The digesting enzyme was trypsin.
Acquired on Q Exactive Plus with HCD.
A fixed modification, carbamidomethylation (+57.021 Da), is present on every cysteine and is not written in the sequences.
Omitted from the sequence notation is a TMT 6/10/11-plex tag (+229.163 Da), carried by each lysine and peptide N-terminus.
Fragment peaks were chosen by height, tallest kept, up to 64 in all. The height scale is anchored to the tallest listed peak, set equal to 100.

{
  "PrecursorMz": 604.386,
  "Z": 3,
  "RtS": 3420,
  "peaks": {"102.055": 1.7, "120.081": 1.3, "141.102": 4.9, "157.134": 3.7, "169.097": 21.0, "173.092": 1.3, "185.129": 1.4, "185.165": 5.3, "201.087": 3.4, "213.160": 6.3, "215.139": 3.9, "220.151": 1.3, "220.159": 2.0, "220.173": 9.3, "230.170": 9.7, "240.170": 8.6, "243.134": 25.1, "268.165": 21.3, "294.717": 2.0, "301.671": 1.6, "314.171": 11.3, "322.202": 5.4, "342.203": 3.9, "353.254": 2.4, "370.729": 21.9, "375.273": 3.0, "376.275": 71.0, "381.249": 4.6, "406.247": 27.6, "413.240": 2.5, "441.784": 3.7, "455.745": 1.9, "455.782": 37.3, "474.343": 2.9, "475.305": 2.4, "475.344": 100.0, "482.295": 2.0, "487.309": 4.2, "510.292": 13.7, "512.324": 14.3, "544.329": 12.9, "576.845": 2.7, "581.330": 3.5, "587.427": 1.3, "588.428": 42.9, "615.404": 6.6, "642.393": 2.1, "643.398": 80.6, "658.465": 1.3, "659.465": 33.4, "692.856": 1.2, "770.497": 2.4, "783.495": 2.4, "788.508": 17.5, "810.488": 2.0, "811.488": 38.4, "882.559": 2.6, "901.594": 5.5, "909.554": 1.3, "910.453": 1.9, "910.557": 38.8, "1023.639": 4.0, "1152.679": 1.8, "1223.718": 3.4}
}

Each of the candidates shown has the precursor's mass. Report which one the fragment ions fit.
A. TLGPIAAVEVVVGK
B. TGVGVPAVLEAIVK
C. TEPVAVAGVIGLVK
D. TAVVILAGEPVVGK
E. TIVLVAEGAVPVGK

Final answer: B, TGVGVPAVLEAIVK.

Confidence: 0.99
Assigned peaks:
376.28 y1
475.34 y2
588.43 y3
294.72 y3^2
659.47 y4
788.51 y5
901.59 y6
475.31 y12^3
487.31 b3
544.33 b4
643.40 b5
811.49 b7
910.56 b8
1023.64 b9
1152.68 b10
1223.72 b11
770.50 y5-H2O
615.40 a5
783.50 a7
882.56 a8
141.10 internal-PA-CO
157.13 internal-AI-CO
169.10 internal-PA
173.09 internal-EA-CO
185.13 internal-AI
185.17 internal-VL-CO
201.09 internal-EA
213.16 internal-VL
215.14 internal-LE-CO
243.13 internal-LE
268.17 internal-VPA
314.17 internal-LEA
342.20 internal-VLE
381.25 internal-PAVL
413.24 internal-AVLE
510.29 internal-PAVLE
581.33 internal-PAVLEA
102.06 E immonium
230.17 tag ion